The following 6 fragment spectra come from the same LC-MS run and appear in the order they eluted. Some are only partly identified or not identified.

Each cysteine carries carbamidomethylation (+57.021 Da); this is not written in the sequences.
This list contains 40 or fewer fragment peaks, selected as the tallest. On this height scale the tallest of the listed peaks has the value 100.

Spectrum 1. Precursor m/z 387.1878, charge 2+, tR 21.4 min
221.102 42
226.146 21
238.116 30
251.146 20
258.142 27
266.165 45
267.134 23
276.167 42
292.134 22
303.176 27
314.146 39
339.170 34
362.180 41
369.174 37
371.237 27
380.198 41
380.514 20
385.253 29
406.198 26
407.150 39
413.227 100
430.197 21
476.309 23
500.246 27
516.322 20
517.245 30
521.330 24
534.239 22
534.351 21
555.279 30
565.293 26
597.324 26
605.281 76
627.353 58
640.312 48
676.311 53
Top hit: PAAEEEK
Confidence in the match: likely
Peak identities: 258.14 [y2-H2O], 369.17 [b4], 534.24 [y4], 605.28 [y5], 676.31 [y6]

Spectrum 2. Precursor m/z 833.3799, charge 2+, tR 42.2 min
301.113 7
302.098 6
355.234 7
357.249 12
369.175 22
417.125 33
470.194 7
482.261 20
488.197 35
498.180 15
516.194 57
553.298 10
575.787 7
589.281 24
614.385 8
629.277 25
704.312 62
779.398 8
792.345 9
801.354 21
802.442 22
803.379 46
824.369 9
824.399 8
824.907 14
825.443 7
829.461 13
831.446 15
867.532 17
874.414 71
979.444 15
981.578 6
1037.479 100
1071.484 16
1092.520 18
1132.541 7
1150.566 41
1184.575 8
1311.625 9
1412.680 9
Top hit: DGEDVIYAVDYNHR
Confidence in the match: confident
Peak identities: 302.10 [b3], 417.13 [b4], 488.20 [a5], 498.18 [b5-H2O], 516.19 [b5], 575.79 [y9 2+], 589.28 [y4], 629.28 [b6], 704.31 [y5], 792.35 [b7], 803.38 [y6], 824.37 [prec-H2O 2+], 874.41 [y7], 1037.48 [y8], 1132.54 [y9-H2O], 1150.57 [y9]

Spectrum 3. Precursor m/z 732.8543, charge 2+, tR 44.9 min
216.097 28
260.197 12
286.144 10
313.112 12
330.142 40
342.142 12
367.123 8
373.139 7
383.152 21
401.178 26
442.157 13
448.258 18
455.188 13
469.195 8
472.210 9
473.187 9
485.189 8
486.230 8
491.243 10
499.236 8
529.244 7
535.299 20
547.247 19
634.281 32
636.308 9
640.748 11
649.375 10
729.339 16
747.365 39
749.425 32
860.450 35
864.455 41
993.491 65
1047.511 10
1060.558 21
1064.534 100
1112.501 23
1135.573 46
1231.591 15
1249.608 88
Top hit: SQNAAEDTLSGMLK
Confidence in the match: confident
Peak identities: 216.10 [b2], 260.20 [y2], 313.11 [b3-NH3], 330.14 [b3], 401.18 [b4], 448.26 [y4], 455.19 [b5-NH3], 472.21 [b5], 535.30 [y5], 749.43 [y7], 864.46 [y8], 993.49 [y9], 1047.51 [y10-NH3], 1064.53 [y10], 1135.57 [y11], 1231.59 [y12-H2O], 1249.61 [y12]

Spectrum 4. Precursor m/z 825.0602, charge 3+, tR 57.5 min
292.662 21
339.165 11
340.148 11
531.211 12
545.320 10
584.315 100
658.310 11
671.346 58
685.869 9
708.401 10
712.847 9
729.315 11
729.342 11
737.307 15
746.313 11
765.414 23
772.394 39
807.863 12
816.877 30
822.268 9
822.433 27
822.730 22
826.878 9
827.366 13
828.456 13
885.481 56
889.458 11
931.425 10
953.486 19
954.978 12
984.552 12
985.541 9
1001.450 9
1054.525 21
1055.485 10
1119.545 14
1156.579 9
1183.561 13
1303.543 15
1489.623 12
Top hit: IEENTAAMAAADDWVLTSPPAGSR
Confidence in the match: probable
Peak identities: 292.66 [y6 2+], 584.32 [y6], 658.31 [b6], 671.35 [y7], 729.34 [b7], 772.39 [y8], 885.48 [y9], 931.43 [b9], 984.55 [y10], 1055.49 [b11-H2O], 1303.54 [b13], 1489.62 [b14]

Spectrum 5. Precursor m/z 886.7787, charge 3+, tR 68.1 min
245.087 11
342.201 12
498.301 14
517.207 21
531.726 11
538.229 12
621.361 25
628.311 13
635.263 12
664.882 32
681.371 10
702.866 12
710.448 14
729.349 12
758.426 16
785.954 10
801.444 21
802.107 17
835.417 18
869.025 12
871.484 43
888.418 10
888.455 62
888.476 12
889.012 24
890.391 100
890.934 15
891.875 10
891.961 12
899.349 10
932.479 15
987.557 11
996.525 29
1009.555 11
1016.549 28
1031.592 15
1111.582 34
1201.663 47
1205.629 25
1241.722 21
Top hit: SYWTESYVQWSPIGTYLVTLHK
Confidence in the match: probable
Peak identities: 498.30 [y4], 538.23 [b4], 621.36 [y11 2+], 664.88 [y12 2+], 710.45 [y6], 871.48 [y15 2+], 899.35 [b7-H2O], 996.53 [y17 2+], 1031.59 [y9], 1111.58 [y19 2+], 1241.72 [y11]

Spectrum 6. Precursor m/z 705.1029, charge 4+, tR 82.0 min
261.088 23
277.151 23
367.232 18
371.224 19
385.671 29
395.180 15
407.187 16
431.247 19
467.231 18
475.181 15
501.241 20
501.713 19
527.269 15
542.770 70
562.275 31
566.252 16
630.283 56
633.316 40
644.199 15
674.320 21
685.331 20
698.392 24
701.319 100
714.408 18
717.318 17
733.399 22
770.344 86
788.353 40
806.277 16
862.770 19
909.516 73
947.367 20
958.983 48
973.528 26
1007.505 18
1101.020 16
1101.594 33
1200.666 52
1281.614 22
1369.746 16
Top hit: RQSEEASIDDLMELVQQIVAFHMK
Confidence in the match: probable
Peak identities: 261.09 [int. ME], 385.67 [b7-H2O 2+], 501.24 [b4], 562.28 [y4], 566.25 [b10 2+], 630.28 [b5], 633.32 [y5], 701.32 [b6], 770.34 [b7-H2O], 788.35 [b7], 958.98 [y16 2+], 973.53 [y8], 1101.59 [y9], 1200.67 [y10]

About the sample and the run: Taxonomy: Arabidopsis thaliana. The sample: extract: IgG bead affinity purification, in-gel tryptic digest. Proteins were cut into peptides with trypsin. Data acquired on maXis.